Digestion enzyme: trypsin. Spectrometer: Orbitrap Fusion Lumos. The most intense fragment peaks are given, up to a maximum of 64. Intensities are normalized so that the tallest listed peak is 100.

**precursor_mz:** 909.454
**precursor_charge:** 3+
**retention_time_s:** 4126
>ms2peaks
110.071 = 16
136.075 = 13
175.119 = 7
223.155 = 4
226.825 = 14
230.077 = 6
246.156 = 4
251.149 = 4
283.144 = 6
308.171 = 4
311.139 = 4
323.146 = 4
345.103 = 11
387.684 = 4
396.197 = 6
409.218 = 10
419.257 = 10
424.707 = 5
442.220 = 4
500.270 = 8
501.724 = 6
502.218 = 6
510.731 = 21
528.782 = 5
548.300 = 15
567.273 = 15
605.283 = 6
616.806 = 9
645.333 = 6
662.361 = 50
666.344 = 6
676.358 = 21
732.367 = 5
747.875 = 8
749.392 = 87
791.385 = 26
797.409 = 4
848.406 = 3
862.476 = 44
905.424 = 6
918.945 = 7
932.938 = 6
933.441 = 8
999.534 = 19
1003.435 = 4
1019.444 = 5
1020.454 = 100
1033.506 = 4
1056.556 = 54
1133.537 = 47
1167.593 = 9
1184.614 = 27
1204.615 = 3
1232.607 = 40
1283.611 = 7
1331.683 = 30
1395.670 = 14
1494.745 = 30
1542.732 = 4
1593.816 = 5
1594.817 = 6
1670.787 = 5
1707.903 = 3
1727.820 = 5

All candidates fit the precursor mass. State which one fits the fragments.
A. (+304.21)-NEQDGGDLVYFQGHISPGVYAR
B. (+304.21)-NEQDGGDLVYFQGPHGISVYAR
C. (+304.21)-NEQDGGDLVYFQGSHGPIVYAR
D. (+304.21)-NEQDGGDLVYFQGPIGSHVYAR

The answer is A.

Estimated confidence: 99%
Assigned peaks: {"Imm-H": 110.071, "Imm-Y": 136.075, "y1": 175.119, "internal HI-CO": 223.155, "internal DGG": 230.077, "y2": 246.156, "internal HI": 251.149, "internal YF-CO": 283.144, "internal GHI": 308.171, "internal YF": 311.139, "internal QGH": 323.146, "internal DGGD": 345.103, "y3": 409.218, "b1": 419.257, "y9²⁺": 500.270, "y10²⁺": 528.782, "b2": 548.300, "y6-NH3": 645.333, "y6": 662.361, "y12²⁺": 666.344, "b3": 676.358, "y7-NH3": 732.367, "y13²⁺": 747.875, "y7": 749.392, "b4": 791.385, "y14²⁺": 797.409, "b5": 848.406, "y8": 862.476, "b6": 905.424, "b14²⁺": 932.938, "b14²⁺ iso1": 933.441, "y9": 999.534, "b7-NH3": 1003.435, "b7": 1020.454, "y10": 1056.556, "b8": 1133.537, "y11-NH3": 1167.593, "y11": 1184.614, "a9": 1204.615, "b9": 1232.607, "y12": 1331.683, "b10": 1395.670, "y13": 1494.745, "b11": 1542.732, "y14": 1593.816, "y14 iso1": 1594.817, "b12": 1670.787, "b13": 1727.820}